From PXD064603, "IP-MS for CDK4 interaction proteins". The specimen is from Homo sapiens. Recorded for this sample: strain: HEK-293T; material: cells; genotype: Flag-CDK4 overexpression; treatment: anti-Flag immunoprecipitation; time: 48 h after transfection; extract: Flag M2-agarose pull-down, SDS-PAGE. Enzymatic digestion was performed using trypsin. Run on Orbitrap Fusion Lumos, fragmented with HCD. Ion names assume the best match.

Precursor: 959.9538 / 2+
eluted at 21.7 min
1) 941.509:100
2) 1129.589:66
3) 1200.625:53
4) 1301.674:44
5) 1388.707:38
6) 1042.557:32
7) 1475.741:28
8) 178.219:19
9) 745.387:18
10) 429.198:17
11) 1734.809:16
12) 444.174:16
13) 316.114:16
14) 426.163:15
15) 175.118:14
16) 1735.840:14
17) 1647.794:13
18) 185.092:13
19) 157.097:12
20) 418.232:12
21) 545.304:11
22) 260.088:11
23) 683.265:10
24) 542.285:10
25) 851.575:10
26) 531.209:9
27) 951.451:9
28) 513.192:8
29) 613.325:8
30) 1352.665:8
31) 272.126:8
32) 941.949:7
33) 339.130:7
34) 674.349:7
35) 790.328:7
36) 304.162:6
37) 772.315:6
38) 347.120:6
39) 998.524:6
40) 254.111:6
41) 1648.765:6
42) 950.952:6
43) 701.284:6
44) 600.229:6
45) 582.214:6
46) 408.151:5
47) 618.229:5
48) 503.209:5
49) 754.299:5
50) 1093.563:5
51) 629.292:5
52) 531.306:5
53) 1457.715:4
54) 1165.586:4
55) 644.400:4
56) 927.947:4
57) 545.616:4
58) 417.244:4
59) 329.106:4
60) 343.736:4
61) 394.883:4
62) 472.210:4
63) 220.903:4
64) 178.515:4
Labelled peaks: y1+ = 175.12, y2+ = 304.16, y3+ = 417.24, y4+ = 545.30, y5+ = 674.35, y6+ = 745.39, y8+ = 941.51, y9+ = 1042.56, y10+ = 1129.59, y11+ = 1200.63, y12+ = 1301.67, y13+ = 1388.71, y14+ = 1475.74, y15+ = 1647.79, y16+ = 1734.81, b2+ = 185.09, b3+ = 272.13, b4+ = 444.17, b5+ = 531.21, b8+ = 790.33, y14-H2O+ = 1457.72, b3-H2O+ = 254.11, b4-H2O+ = 426.16, b5-H2O+ = 513.19, b6-H2O+ = 600.23, b8-H2O+ = 772.32, a2+ = 157.10, a5+ = 503.21, p-H2O++ = 950.95, p-NH3++ = 951.45, internal SD[+57.0215] = 260.09, internal SD[+57.0215]S = 347.12
Assignment: SPSD[+57.0215]SSTASTPVAEQIER
Certainty: 90%
Elemental formula: C77H127N23O34
Calculated mass: 1917.8916 Da
Precursor error: +0.8 ppm
Matched intensity: 72%
Backbone bonds with an ion: 15 of 17
Protein's organism: Homo sapiens